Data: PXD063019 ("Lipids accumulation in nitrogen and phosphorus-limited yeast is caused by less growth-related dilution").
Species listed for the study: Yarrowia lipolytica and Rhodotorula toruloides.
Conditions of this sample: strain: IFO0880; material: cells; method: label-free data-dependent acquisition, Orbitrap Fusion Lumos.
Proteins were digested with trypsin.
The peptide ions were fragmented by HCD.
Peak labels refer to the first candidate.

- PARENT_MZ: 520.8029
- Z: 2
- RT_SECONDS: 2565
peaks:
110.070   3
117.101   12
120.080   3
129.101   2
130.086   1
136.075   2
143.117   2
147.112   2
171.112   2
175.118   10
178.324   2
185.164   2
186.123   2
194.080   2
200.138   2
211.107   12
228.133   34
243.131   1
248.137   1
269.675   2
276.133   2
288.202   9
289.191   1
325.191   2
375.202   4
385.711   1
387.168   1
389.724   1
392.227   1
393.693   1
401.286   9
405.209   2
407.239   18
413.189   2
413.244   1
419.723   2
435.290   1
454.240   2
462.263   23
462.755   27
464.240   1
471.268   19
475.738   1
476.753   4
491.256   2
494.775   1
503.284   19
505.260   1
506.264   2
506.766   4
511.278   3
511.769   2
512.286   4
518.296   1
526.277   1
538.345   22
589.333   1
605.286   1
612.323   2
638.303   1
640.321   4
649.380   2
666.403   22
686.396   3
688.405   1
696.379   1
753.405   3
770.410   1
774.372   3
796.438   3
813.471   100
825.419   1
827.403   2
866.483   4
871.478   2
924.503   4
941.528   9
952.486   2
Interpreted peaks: y1 +R (175.118) | y2 +L (288.202) | y3 +I (401.286) | y4 +H (538.345) | y4^2 (269.675) | y5 +Q (666.403) | y6 +F (813.471) | y6^2 (407.239) | y7 +Q (941.528) | y7^2 (471.268) | b2 +VQ (228.133) | b3 +F (375.202) | b5 +QH (640.321) | b6 +I (753.405) | b7 +L (866.483) | y5-NH3 (649.380) | y5-NH3^2 (325.191) | y6-NH3 (796.438) | y7-NH3 (924.503) | y7-NH3^2 (462.755) | b2-NH3 (211.107) | a2 (200.138) | a5 (612.323) | parent-NH3^2 (512.286) | int. QF-CO (248.137) | int. QF (276.133) | int. FQH (413.189) | int. FQHI (526.277) | H immonium (110.070) | F immonium (120.080)
Proposed sequence: VQFQHILR
How sure: high
Modifications: none
Elemental formula: C48H77N15O11
Calculated monoisotopic mass: 1039.5927 Da
Precursor mass error: -1.4 ppm
Matched intensity: 72%
Bond coverage: 7 of 7
Termini: one end was not made by the enzyme
Order not fixed by the main ion series: none